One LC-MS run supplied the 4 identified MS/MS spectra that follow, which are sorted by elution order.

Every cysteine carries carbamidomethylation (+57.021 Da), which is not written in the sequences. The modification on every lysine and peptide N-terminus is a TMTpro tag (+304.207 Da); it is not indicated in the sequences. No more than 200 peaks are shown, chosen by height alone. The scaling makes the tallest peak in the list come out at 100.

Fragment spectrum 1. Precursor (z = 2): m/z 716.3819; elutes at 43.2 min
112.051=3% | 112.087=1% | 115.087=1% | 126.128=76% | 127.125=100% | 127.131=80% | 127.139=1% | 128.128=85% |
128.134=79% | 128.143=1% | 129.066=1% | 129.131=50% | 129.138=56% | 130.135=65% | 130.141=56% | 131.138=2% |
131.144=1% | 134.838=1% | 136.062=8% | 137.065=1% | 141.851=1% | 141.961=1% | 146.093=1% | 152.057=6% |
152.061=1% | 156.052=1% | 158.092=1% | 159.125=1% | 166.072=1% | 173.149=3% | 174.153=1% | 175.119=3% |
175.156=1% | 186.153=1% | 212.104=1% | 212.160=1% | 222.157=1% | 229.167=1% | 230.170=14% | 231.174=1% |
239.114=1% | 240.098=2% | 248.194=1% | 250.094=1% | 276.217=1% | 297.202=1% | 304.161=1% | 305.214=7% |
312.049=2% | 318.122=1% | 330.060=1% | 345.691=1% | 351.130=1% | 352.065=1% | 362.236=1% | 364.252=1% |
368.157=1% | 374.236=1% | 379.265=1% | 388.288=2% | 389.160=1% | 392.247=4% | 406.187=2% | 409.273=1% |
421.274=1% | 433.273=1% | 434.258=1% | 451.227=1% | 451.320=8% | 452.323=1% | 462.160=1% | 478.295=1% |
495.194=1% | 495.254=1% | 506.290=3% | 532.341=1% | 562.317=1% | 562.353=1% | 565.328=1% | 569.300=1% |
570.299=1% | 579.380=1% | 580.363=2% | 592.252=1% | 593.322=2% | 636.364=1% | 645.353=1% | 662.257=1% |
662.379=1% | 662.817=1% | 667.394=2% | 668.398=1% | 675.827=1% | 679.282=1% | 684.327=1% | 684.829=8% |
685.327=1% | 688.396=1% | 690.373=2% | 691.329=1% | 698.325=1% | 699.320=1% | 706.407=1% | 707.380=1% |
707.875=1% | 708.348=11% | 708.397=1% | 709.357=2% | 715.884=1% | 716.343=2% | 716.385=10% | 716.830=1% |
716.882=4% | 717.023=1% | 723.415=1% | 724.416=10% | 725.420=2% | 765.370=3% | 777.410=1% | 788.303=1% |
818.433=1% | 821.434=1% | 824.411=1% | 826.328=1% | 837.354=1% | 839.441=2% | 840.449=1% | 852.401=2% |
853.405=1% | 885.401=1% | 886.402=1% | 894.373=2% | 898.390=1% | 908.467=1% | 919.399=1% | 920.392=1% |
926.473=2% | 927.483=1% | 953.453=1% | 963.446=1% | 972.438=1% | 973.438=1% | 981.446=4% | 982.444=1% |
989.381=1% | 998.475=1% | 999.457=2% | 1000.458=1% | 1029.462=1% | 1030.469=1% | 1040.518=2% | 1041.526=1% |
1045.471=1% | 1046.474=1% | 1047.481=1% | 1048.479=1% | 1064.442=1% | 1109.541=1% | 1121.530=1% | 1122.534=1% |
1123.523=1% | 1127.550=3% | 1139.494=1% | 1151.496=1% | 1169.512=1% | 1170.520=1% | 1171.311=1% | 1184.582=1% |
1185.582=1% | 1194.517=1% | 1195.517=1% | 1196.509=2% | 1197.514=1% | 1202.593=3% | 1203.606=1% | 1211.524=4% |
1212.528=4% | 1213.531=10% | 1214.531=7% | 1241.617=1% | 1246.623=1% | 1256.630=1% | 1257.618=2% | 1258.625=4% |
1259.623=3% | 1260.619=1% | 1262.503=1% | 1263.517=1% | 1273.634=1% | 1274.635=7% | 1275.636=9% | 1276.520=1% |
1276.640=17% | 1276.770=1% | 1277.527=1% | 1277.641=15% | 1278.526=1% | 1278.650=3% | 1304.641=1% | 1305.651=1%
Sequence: SNSDGSEK 0.99
Backbone bonds with an ion: 7 of 7 | From protein: Isoform 4 of Guanine nucleotide-binding protein G(s) subunit alpha isoforms short (GNAS, P63092-4) | Observed mass: 1430.749 Da | Order not fixed by the main ion series: none
Interpreted peaks: 451.32: y1; 580.36: y2; 667.39: y3; 724.42: y4; 839.44: y5; 926.47: y6; 1040.52: y7; 392.25: b1; 506.29: b2; 593.32: b3; 708.35: b4; 765.37: b5; 852.40: b6; 981.45: b7; 562.35: y2-H2O; 706.41: y4-H2O; 821.43: y5-H2O; 908.47: y6-H2O; 691.33: b4-NH3; 364.25: a1; 478.30: a2; 565.33: a3; 824.41: a6; 953.45: a7; 707.38: prec-H2O(2+); 716.39: prec(2+); 305.21: intact tag; 126.13: reporter; 127.13: reporter; 127.13: reporter; 127.14: reporter; 128.13: reporter; 128.13: reporter; 128.14: reporter; 129.13: reporter; 129.14: reporter; 130.14: reporter; 130.14: reporter; 131.14: reporter; 131.14: reporter; 452.32: y1 iso1; 668.40: y3 iso1; 707.88: prec-H2O(2+) iso1; 709.36: b4 iso1; 716.88: prec(2+) iso1; 725.42: y4 iso1; 840.45: y5 iso1; 853.41: b6 iso1; 927.48: y6 iso1; 982.44: b7 iso1; 1041.53: y7 iso1

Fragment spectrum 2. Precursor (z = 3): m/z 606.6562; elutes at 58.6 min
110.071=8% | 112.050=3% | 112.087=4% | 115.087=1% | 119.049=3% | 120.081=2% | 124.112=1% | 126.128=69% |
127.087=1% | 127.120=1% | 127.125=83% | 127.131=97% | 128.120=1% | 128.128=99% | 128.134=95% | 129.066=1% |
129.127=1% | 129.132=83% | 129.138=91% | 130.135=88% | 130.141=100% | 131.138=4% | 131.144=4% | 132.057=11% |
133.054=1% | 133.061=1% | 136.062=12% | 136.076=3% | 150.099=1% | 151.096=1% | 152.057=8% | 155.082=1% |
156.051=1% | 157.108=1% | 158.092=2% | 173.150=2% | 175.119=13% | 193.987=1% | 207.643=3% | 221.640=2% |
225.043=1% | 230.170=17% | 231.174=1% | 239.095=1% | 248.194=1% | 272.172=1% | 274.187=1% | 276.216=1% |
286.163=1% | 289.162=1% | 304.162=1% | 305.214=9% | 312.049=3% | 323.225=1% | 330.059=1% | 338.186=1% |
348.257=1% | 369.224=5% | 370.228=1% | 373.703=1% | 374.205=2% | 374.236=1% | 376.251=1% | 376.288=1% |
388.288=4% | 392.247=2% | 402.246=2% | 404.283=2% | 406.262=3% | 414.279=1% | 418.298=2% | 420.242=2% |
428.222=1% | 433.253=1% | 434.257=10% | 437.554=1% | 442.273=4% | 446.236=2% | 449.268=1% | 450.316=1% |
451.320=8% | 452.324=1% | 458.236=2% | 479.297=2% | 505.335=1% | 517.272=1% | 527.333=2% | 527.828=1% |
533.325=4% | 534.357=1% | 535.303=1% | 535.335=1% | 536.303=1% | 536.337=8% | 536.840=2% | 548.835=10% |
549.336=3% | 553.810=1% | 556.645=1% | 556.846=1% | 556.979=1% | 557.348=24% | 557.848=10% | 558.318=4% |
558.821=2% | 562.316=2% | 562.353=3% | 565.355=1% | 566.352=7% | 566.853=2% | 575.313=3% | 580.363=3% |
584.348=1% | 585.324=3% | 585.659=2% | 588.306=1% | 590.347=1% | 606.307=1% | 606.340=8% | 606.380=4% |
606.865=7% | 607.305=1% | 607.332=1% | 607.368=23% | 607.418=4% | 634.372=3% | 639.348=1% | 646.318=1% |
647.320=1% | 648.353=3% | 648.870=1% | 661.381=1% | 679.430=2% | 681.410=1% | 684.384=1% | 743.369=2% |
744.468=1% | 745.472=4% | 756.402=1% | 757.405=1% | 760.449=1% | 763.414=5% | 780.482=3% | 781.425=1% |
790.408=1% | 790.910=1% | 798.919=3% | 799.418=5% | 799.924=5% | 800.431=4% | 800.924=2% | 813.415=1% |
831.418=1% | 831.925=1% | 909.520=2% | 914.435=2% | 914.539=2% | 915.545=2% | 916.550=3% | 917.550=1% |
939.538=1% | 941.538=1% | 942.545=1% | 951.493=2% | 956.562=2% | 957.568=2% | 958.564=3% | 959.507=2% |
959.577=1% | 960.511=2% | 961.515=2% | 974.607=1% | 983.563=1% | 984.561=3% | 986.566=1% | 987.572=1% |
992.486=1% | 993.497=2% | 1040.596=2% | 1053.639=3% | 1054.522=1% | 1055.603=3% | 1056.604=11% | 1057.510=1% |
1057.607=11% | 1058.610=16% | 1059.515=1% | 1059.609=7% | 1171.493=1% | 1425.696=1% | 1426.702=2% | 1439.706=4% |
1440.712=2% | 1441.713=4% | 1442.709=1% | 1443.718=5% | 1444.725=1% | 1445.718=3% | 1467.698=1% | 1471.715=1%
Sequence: IDDSKEAM[Oxidation]ER 0.90
Backbone bonds with an ion: 8 of 9 | From protein: Transformer-2 protein homolog alpha (TRA2A, Q13595) | Observed mass: 1816.947 Da | Order not fixed by the main ion series: S4-K5
Interpreted peaks: 175.12: y1; 304.16: y2; 418.30: b1; 533.33: b2; 648.35: b3; 584.35: b5(2+); 648.87: b6(2+); 684.38: b7(2+); 157.11: y1-H2O; 158.09: y1-NH3; 458.24: y4-CH4SO; 813.42: b9-H2O(2+); 505.34: a2; 585.32: prec-CH4SO(3+); 112.09: Imm-R-NH3; 305.21: intact tag; 126.13: reporter; 127.12: reporter; 127.13: reporter; 127.13: reporter; 128.13: reporter; 128.13: reporter; 129.13: reporter; 129.13: reporter; 129.14: reporter; 130.14: reporter; 130.14: reporter; 131.14: reporter; 131.14: reporter; 585.66: prec-CH4SO(3+) iso1

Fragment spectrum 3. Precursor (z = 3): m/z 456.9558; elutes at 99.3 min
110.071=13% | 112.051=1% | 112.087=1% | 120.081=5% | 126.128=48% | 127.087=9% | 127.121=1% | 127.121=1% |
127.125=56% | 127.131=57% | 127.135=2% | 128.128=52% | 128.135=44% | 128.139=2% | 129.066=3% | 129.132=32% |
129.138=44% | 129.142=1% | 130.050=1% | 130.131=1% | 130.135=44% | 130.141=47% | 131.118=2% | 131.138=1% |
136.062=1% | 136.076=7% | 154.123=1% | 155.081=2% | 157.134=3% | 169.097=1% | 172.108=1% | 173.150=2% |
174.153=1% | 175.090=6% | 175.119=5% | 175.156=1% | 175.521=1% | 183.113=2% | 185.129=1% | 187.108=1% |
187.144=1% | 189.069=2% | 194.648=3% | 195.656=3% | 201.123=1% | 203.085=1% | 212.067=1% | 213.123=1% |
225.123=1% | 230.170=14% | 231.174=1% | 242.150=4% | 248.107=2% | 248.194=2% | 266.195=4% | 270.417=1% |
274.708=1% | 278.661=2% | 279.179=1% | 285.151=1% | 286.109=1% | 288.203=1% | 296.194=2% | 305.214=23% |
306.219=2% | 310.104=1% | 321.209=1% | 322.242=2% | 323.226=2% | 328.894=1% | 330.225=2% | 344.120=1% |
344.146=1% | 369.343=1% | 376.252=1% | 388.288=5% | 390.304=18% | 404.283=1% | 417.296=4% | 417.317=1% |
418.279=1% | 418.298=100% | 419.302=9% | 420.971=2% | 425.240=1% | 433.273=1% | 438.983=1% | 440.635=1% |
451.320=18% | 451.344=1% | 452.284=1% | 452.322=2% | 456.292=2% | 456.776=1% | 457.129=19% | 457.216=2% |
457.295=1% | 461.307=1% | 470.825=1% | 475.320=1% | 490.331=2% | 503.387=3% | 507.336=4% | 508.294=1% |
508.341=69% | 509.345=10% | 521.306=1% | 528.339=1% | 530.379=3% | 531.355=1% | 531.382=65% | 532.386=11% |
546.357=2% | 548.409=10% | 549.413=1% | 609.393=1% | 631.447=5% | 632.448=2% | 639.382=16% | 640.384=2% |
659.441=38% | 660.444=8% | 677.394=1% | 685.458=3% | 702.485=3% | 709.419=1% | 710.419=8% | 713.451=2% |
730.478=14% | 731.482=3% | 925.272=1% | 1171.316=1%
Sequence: ILQAMGK 0.99
Backbone bonds with an ion: 6 of 6 | From protein: LIM domain-containing protein ajuba (AJUBA, Q96IF1) | Observed mass: 1367.846 Da | Order not fixed by the main ion series: none
Interpreted peaks: 451.32: y1; 508.34: y2; 639.38: y3; 710.42: y4; 418.30: b1; 531.38: b2; 659.44: b3; 730.48: b4; 490.33: y2-H2O; 713.45: b4-NH3; 390.30: a1; 503.39: a2; 631.45: a3; 702.49: a4; 175.09: int. AM-CO; 189.07: int. MG; 203.09: int. AM; 242.15: int. LQ; 305.21: intact tag; 126.13: reporter; 127.12: reporter; 127.12: reporter; 127.13: reporter; 127.13: reporter; 127.14: reporter; 128.13: reporter; 128.14: reporter; 128.14: reporter; 129.13: reporter; 129.14: reporter; 129.14: reporter; 130.13: reporter; 130.14: reporter; 130.14: reporter; 131.14: reporter; 306.22: intact tag iso1; 419.30: b1 iso1; 452.32: y1 iso1; 509.35: y2 iso1; 532.39: b2 iso1; 632.45: a3 iso1; 640.38: y3 iso1; 660.44: b3 iso1; 731.48: b4 iso1

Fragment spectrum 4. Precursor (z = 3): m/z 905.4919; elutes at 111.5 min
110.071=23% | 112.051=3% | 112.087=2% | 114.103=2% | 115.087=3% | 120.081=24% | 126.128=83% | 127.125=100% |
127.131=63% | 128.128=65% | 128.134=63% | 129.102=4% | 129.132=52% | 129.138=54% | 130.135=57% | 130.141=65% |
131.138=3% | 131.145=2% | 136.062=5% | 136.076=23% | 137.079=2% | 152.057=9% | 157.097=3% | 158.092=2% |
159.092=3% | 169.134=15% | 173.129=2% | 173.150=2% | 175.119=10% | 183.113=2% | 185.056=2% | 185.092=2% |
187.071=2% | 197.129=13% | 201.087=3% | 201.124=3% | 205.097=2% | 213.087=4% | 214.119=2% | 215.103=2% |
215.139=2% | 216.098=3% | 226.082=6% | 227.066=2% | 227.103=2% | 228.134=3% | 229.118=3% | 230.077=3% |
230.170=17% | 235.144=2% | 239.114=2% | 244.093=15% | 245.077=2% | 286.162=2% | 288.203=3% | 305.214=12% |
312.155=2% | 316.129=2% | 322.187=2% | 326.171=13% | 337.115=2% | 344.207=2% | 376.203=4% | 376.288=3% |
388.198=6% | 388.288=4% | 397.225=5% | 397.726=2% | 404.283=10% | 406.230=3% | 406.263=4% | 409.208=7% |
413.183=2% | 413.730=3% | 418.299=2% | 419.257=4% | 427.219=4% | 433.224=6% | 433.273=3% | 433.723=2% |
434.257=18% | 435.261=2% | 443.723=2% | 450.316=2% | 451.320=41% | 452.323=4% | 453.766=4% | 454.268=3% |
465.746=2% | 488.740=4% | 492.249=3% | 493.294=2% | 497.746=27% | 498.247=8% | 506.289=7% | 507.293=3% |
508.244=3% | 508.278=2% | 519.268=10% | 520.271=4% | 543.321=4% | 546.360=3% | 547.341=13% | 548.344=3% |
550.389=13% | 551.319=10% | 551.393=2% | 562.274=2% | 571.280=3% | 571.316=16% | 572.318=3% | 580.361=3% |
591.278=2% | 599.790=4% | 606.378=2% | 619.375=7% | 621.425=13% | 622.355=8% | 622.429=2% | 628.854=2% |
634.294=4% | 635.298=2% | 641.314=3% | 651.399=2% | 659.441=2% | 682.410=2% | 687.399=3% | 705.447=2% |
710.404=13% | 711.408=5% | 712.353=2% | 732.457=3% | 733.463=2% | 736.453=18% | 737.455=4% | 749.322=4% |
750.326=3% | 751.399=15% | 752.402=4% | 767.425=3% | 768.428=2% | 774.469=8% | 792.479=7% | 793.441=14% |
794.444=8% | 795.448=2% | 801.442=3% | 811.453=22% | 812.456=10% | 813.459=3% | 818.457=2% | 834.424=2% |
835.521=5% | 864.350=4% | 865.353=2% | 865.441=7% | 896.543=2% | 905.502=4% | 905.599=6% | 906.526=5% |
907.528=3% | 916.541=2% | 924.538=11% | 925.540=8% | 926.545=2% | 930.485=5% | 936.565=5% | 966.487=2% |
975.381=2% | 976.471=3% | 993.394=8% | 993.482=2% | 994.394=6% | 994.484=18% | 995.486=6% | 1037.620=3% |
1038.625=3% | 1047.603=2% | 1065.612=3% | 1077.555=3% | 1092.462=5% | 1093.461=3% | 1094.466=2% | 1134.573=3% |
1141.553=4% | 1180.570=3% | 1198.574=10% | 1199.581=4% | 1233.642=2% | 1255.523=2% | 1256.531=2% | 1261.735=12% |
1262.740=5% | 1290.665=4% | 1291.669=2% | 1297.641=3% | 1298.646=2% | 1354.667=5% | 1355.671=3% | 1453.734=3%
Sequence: VM[Oxidation]AENEFGVGVPVETVDAVK 0.99
Backbone bonds with an ion: 18 of 19 | From protein: Titin (TTN, Q8WZ42) | Observed mass: 2713.454 Da | Order not fixed by the main ion series: P12-V13
Interpreted peaks: 451.32: y1; 550.39: y2; 621.43: y3; 736.45: y4; 835.52: y5; 936.57: y6; 1065.61: y7; 1261.74: y9; 404.28: b1; 551.32: b2; 622.36: b3; 751.40: b4; 865.44: b5; 994.48: b6; 1141.55: b7; 1198.57: b8; 1297.64: b9; 1354.67: b10; 1453.73: b11; 1047.60: y7-H2O; 687.40: b4-CH4SO; 801.44: b5-CH4SO; 930.49: b6-CH4SO; 976.47: b6-H2O; 1077.56: b7-CH4SO; 1134.57: b8-CH4SO; 1180.57: b8-H2O; 1233.64: b9-CH4SO; 1290.67: b10-CH4SO; 376.29: a1; 966.49: a6; 214.12: int. GVG; 326.17: int. PVE; 427.22: int. PVET; 641.31: int. PVETVD; 120.08: Imm-F; 305.21: intact tag; 126.13: reporter; 127.13: reporter; 127.13: reporter; 128.13: reporter; 128.13: reporter; 129.13: reporter; 129.14: reporter; 130.14: reporter; 130.14: reporter; 131.14: reporter; 131.15: reporter; 452.32: y1 iso1; 551.39: y2 iso1; 622.43: y3 iso1; 737.46: y4 iso1; 752.40: b4 iso1; 995.49: b6 iso1; 1199.58: b8 iso1; 1262.74: y9 iso1; 1291.67: b10-CH4SO iso1; 1298.65: b9 iso1; 1355.67: b10 iso1

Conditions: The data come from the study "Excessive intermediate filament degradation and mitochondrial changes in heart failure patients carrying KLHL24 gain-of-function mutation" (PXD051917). The sample originates from Homo sapiens. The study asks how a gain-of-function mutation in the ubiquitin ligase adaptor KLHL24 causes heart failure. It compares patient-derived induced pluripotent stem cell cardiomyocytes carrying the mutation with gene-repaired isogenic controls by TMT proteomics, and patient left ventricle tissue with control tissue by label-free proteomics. The proteins underwent trypsin digestion. Data were collected with HCD fragmentation on Orbitrap Exploris 480.